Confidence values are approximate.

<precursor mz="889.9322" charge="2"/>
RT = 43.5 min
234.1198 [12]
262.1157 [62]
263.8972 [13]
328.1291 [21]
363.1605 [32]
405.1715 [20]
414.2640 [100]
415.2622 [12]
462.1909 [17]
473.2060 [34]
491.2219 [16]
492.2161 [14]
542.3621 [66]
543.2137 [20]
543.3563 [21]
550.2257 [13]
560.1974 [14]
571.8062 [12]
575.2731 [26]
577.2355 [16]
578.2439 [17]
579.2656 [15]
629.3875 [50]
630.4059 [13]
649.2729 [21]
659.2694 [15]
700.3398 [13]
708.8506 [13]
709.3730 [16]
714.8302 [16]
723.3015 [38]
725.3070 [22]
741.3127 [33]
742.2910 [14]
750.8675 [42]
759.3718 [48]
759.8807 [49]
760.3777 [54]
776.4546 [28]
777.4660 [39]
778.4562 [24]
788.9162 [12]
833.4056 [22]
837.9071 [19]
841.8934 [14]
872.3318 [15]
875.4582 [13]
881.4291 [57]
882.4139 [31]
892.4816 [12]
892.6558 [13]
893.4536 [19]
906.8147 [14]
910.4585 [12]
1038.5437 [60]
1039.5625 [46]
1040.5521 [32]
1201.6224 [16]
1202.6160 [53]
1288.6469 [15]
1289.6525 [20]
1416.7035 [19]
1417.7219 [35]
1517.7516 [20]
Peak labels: y4 at 414.26, y5 at 542.36, b2 at 262.12, y9 at 1038.54, precursor-NH3++ at 881.43, y6 at 629.39, y13++ at 759.37, y13-NH3++ at 750.87, b6-H2O at 723.30, b4-H2O at 473.21, b6 at 741.31, b3 at 363.16, y7 at 776.45, y13 at 1517.75, y11 iso1 at 1289.65, y12 at 1416.70, b5 at 578.24, b4 at 491.22, y10 at 1201.62, y11 at 1288.65, y12-NH3++ at 700.34, y12++ at 708.85, a2 at 234.12
Leading candidate: NFTQSYFDFSKPGIK
Reliability: confident
Could also be: none in contention
Chemical formula: C84H119N19O24; Theoretical neutral mass: 1777.8675 Da; Mass error: -9.9 ppm; Matched intensity: 48%; Backbone bonds with an ion: 9 of 14; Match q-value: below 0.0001; Residues the ladder does not order: N1-F2, F7-D8, P12-K15

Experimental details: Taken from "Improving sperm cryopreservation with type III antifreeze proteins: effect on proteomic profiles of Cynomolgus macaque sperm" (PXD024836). Sample details: organism: Macaca fascicularis; material: sperm. Proteolytic enzyme: trypsin. Spectrometer: timsTOF Pro.